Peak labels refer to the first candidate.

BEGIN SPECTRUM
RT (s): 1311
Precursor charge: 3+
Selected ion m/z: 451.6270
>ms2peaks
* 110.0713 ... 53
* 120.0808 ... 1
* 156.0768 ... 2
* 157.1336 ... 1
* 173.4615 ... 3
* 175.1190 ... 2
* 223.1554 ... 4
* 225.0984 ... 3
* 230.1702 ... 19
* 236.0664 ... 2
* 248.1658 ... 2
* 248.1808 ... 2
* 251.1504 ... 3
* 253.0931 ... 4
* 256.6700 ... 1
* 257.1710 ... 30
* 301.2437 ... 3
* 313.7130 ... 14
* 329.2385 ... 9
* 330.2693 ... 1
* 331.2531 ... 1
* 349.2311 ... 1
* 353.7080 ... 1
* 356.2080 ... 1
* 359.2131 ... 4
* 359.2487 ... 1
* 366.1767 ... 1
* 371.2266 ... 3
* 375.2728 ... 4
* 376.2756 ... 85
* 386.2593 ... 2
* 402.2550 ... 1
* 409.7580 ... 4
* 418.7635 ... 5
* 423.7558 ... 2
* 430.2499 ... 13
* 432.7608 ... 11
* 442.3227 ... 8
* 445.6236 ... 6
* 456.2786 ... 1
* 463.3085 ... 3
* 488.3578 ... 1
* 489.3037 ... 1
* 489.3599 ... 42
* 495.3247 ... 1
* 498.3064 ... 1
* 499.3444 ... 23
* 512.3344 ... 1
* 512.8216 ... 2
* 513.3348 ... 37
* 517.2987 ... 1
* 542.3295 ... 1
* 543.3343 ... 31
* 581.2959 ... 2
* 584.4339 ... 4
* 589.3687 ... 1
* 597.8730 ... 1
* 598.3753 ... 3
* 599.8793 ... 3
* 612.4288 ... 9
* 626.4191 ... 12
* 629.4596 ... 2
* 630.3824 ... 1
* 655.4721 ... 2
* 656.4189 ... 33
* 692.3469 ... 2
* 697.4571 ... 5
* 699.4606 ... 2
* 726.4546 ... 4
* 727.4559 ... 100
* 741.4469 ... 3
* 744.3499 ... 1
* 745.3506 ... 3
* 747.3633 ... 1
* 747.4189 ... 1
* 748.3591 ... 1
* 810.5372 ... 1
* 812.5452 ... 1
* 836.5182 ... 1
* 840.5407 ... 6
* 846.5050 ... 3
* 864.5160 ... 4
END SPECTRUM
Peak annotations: 376.28 is y1 +K[TMT6plex] | 489.36 is y2 +I | 626.42 is y3 +H | 313.71 is y3^2 | 741.45 is y4 +D | 371.23 is y4^2 | 456.28 is y6^2 +GI | 512.82 is y7^2 +I | 329.24 is b1 +[TMT6plex]-V | 442.32 is b2 +I | 499.34 is b3 +G | 612.43 is b4 +I | 727.46 is b5 +D | 864.52 is b6 +H | 432.76 is b6^2 | 489.30 is b7^2 +I | 359.25 is y1-NH3 | 836.52 is y5-H2O | 418.76 is y5-H2O^2 | 846.51 is b6-H2O | 423.76 is b6-H2O^2 | 301.24 is a1 | 584.43 is a4 | 699.46 is a5 | 445.62 is p-H2O^3 | 223.16 is internal HI-CO | 225.10 is internal DH-CO | 251.15 is internal HI | 253.09 is internal DH | 366.18 is internal IDH | 110.07 is immonium H | 230.17 is tag ion
Assignment: [TMT6plex]-VIGIDHIK[TMT6plex]
Confidence: high, 95%
PTMs: a TMT 6/10/11-plex tag on the N-terminus and a TMT 6/10/11-plex tag on K8 | Chemical formula: C57[13C]8H111N13[15N]2O15 | Precursor mass error: -0.1 ppm | Intensity explained: 65% | Backbone bonds with an ion: 7 of 7 | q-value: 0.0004 | Protein match: Protein-L-isoaspartate(D-aspartate) O-methyltransferase (PCMT1, P22061) | Organism: Homo sapiens | Stretches of unproven order: none

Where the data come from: Organism(s): Homo sapiens. Sample conditions: material: sperm from semen; clinical group: normal. Digestion protease: trypsin. Data were collected with HCD fragmentation on Orbitrap Fusion.